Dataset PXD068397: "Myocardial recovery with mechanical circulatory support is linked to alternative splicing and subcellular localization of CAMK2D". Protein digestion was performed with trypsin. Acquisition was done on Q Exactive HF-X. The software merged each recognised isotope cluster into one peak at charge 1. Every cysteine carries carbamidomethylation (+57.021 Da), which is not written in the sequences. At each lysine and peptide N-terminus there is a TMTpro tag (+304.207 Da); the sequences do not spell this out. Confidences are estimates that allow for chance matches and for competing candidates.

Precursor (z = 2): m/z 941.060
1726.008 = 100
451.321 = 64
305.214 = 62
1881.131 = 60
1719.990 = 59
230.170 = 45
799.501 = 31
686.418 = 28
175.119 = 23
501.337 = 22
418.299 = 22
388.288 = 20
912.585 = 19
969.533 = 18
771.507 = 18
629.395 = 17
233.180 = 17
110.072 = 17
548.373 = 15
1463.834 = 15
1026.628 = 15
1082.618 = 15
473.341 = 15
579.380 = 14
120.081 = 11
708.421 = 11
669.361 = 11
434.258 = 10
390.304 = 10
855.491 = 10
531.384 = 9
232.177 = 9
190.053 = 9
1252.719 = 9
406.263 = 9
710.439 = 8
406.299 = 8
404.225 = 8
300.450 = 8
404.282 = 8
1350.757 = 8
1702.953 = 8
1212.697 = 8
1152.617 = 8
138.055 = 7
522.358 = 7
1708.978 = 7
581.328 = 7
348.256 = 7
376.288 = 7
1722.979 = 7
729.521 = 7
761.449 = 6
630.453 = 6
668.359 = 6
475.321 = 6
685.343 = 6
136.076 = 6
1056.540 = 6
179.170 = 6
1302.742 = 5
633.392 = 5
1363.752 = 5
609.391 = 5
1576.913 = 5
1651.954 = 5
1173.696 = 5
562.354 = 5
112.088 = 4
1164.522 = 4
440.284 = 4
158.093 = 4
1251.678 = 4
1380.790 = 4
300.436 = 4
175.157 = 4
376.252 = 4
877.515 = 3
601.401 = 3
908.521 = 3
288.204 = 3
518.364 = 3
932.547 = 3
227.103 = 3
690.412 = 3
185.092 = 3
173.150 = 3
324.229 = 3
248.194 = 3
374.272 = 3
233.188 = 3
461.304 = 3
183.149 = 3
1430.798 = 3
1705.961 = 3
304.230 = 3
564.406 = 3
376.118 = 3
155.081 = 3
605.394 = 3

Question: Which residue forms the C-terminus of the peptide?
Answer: Lysine (K).

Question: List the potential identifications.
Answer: PVQGIINFEQK
Estimated confidence: 99%
Alternatives: none in contention

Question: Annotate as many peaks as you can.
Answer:
* 451.32 = y1
* 579.38 = y2
* 708.42 = y3
* 855.49 = y4
* 969.53 = y5
* 1082.62 = y6
* 1252.72 = y8
* 1380.79 = y9
* 501.34 = b2
* 629.40 = b3
* 686.42 = b4
* 799.50 = b5
* 912.59 = b6
* 1026.63 = b7
* 1173.70 = b8
* 1302.74 = b9
* 1430.80 = b10
* 562.35 = y2-NH3
* 690.41 = y3-H2O
* 1363.75 = y9-NH3
* 374.27 = a1
* 473.34 = a2
* 601.40 = a3
* 771.51 = a5
* 932.55 = prec-NH3^2+
* 120.08 = Imm-F
* 305.21 = cleaved tag

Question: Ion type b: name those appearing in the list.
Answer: b2, b3, b4, b5, b6, b7, b8, b9 and b10.

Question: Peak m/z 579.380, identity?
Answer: m/z 579.380 is labelled y2, which refers to the last 2 residues (QK), charge 1+.